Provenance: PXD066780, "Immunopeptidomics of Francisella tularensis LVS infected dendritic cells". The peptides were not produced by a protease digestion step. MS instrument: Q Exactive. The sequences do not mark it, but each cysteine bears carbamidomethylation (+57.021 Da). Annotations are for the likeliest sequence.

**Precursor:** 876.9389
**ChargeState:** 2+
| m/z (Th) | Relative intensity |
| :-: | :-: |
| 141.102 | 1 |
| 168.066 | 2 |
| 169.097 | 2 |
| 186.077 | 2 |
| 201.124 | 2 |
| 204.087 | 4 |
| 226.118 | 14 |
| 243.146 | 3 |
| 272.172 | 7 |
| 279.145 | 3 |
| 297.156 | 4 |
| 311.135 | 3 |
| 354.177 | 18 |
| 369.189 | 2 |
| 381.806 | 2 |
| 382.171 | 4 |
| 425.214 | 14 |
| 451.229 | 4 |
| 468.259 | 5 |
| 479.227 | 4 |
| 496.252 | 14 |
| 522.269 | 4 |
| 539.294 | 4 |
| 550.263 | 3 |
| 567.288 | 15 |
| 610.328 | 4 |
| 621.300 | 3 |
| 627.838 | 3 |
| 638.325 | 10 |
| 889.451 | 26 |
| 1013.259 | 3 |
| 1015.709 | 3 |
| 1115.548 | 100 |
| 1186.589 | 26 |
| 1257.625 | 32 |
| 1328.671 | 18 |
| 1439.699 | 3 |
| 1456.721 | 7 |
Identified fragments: 272.17: y2 +PR, 889.45: y8, 1115.55: y10 +PE, 1186.59: y11 +A, 1257.63: y12 +A, 1328.67: y13 +A, 1456.72: y14 +Q, 169.10: b2 +AP, 297.16: b3 +Q, 425.21: b4 +Q, 496.25: b5 +A, 567.29: b6 +A, 638.33: b7 +A, 369.19: y3-NH3, 1439.70: y14-NH3, 279.15: b3-H2O, 479.23: b5-NH3, 550.26: b6-NH3, 621.30: b7-NH3, 141.10: a2, 468.26: a5, 539.29: a6, 610.33: a7, 226.12: int. PQ, 354.18: int. PQQ
ID: APQQAAAPEPTSAFNPR
Match confidence: 0.99
PTMs: none; Formula: C76H117N23O25; Precursor error: +2.4 ppm; Intensity explained: 90%; Source protein: E3 ubiquitin-protein ligase RNF213 (Rnf213, E9Q555); Residues: 329-345; Organism: Mus musculus; Neutral mass: 1751.863 Da; Order taken from the database: A1-P2, P8-E9, P10-N15, P16-R17